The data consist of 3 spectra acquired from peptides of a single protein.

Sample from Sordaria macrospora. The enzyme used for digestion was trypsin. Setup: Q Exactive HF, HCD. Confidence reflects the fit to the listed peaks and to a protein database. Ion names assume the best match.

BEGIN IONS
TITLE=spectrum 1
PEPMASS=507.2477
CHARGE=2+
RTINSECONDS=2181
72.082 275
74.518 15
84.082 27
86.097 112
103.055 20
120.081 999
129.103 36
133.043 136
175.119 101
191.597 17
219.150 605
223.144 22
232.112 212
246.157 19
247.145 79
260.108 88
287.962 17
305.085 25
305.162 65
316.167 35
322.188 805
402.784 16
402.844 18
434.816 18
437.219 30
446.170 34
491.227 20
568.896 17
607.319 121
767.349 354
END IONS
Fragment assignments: 175.119 [y1 +R]; 322.188 [y2 +F]; 437.219 [y3 +D]; 607.319 [y5 +VA]; 767.349 [y6 +C(cam)]; 247.145 [b2 +FV]; 305.162 [y2-NH3]; 491.227 [y4-NH3]; 219.150 [a2]; 232.112 [internal VC(cam)-CO]; 260.108 [internal VC(cam)]; 446.170 [internal C(cam)VAD]; 72.082 [immonium V]; 120.081 [immonium F]; 133.043 [immonium C(cam)]
Best match: FVC(cam)VADFR (99%)

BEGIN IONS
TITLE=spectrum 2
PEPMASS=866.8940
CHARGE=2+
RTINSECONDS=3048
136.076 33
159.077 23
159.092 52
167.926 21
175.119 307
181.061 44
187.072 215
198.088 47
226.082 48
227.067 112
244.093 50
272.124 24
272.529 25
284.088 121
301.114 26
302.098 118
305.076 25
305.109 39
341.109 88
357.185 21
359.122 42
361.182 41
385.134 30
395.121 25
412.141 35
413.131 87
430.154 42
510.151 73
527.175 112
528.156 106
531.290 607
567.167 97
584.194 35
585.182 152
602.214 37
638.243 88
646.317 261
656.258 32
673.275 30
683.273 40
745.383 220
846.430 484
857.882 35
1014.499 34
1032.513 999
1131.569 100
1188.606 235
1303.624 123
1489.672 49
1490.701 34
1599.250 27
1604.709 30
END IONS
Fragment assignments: 175.119 [y1 +R]; 361.182 [y3 +AD]; 531.290 [y5 +GL]; 646.317 [y6 +D]; 745.383 [y7 +V]; 846.430 [y8 +T]; 1032.513 [y9 +W]; 1131.569 [y10 +V]; 1188.606 [y11 +G]; 1303.624 [y12 +D]; 1489.672 [y14 +GE]; 1604.709 [y15 +D]; 244.093 [b2 +QD]; 301.114 [b3 +G]; 430.154 [b4 +E]; 602.214 [b6 +DG]; 1014.499 [y9-H2O]; 226.082 [b2-H2O]; 227.067 [b2-NH3]; 284.088 [b3-NH3]; 412.141 [b4-H2O]; 413.131 [b4-NH3]; 527.175 [b5-H2O]; 528.156 [b5-NH3]; 584.194 [b6-H2O]; 585.182 [b6-NH3]; 683.273 [b7-H2O]; 857.882 [parent-H2O^2]; 159.077 [internal GE-CO]; 187.072 [internal GE]; 272.124 [internal DGV]; 302.098 [internal DGE]; 359.122 [internal GEDG]; 159.092 [immonium W]
Best match: QDGEDGVWTVDGLADR (99%)

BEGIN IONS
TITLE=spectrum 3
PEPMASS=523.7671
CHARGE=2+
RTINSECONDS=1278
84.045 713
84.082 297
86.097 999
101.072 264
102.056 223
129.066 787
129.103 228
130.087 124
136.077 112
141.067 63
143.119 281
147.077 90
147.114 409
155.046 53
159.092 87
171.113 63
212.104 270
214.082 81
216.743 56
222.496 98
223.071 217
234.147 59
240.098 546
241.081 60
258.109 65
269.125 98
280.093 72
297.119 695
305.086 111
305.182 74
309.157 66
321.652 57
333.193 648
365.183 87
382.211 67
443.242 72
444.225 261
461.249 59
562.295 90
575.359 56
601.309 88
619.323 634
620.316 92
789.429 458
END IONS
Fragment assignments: 147.114 [y1 +K]; 333.193 [y2 +W]; 461.249 [y3 +Q]; 562.295 [y4 +T]; 619.323 [y5 +G]; 789.429 [y7 +GL]; 258.109 [b2 +EQ]; 129.103 [y1-H2O]; 130.087 [y1-NH3]; 443.242 [y3-H2O]; 444.225 [y3-NH3]; 601.309 [y5-H2O]; 240.098 [b2-H2O]; 241.081 [b2-NH3]; 297.119 [b3-H2O]; 102.056 [a1]; 143.119 [internal GL-CO]; 171.113 [internal GL]; 84.045 [immonium E-H2O]; 84.082 [immonium K-NH3]; 86.097 [immonium L/I]; 101.072 [immonium Q]; 159.092 [immonium W]
Best match: EQGLGTQWK (99%)

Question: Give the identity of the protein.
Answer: Ribose-5-phosphate isomerase (SMACR_12866, A0A8S8ZPQ9).

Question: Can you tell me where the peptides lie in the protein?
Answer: FVCVADFR (237-244), EQGLGTQWK (250-258), QDGEDGVWTVDGLADR (326-341).

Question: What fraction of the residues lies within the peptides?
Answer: 8% (33 of 391 residues).